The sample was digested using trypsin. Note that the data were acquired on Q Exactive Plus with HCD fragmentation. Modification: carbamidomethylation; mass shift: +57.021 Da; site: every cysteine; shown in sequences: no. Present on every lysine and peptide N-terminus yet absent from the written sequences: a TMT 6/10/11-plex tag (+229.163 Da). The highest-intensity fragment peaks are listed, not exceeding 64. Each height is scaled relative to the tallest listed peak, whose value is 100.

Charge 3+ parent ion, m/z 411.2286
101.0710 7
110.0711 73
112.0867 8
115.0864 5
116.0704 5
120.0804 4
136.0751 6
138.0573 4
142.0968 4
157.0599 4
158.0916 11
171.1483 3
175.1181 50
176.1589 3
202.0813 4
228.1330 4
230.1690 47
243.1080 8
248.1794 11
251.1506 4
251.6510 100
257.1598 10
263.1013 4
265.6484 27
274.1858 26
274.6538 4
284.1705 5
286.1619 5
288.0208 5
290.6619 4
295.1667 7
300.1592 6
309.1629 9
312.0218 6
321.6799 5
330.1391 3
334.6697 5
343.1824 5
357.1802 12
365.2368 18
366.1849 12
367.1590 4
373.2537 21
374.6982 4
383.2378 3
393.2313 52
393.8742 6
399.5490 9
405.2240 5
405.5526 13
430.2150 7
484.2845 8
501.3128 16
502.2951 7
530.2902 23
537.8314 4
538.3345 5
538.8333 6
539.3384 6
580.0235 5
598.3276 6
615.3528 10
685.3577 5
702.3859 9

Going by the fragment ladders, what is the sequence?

The 3+ precursor ion, m/z 411.2286, has neutral mass 1230.664 Da.

Start at 19.018 (water plus a proton) and follow the y series from the C-terminus:
y1 175.1181: +156.1003 = R
y2 274.1858: +99.0677 = V
y3 373.2537: +99.0679 = V
y4 501.3128: +128.0591 = Q
y5 615.3528: +114.0400 = N
y6 702.3859: +87.0331 = S
MH+ - last y ion: 529.29 = a gap that may be H + Y, or N + W, after taking off the terminal +229.16 (this step gives no order)

Stepping through the b ions from the N-terminus, beginning from a proton (1.007):
b1 393.2313: +392.2240 = Y with the terminal +229.16
b2 530.2902: +137.0589 = H

Peptide: YHSNQVVR | calculated mass: 1230.667 Da.

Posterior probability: 99%
Identified fragments:
ion	m/z
H immonium	110.0711
b1+	393.2313
y1+	175.1181
whole tag	230.1690
b2++	265.6484
y2+	274.1858
b2+	530.2902
y3+	373.2537
a1+	365.2368
y4+	501.3128
precursor-NH3+++	405.5526
b4-H2O++	357.1802
b4++	366.1849
y1-NH3+	158.0916
y2-NH3+	257.1598
y5+	615.3528
b3++	309.1629
y6+	702.3859
y4-NH3+	484.2845
R-NH3 immonium	112.0867
int NQ	243.1080
b5++	430.2150
Q immonium	101.0710
a2+	502.2951
Y immonium	136.0751
y5-NH3+	598.3276
b3-H2O++	300.1592
precursor-H2O+++	405.2240
y6-NH3+	685.3577
y6-NH3++	343.1824
int QV	228.1330
int SN	202.0813
int SNQ	330.1391